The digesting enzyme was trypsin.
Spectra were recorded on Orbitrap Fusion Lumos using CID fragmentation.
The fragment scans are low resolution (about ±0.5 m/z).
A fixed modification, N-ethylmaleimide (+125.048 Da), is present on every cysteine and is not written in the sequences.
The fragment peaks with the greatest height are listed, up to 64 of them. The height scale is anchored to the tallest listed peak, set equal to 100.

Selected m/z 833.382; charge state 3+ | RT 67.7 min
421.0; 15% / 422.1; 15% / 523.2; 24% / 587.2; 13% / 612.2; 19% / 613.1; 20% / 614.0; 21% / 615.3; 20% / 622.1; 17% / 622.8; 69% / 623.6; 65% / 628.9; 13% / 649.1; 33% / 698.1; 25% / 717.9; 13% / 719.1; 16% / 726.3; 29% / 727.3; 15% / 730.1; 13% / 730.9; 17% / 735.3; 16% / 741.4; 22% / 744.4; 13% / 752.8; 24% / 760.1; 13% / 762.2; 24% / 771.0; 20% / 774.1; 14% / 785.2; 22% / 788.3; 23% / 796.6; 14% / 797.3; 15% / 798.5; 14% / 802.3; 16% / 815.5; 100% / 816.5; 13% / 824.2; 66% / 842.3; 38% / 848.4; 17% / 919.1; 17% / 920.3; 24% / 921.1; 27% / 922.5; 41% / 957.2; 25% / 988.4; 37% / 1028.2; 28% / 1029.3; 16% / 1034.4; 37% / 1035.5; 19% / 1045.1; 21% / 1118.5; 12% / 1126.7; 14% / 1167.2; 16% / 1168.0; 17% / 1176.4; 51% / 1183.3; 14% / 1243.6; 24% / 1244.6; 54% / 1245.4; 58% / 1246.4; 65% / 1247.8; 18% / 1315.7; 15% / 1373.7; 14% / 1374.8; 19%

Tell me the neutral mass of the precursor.
Multiplying (m/z − 1.00728) by 3 gives a neutral mass of 2497.124 Da.

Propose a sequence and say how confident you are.
- NIHEACVQYGTEADGYVNYVK | secure, 99%

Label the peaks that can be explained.
y4	523.2
y5	622.1
y6	785.2
y7-H2O	824.2
y7	842.3
b15-H2O^2	848.4
y8	957.2
b17^2	988.4
y9	1028.2
y9 13C	1029.3
b20^2	1176.4
b9	1183.3

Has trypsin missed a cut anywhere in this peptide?
Missed cleavages: none.

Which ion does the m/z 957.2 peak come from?
The ion y8 accounts for m/z 957.2: the last 8 residues (DGYVNYVK), charge 1+.

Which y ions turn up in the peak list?
y4, y5, y6, y7, y8 and y9.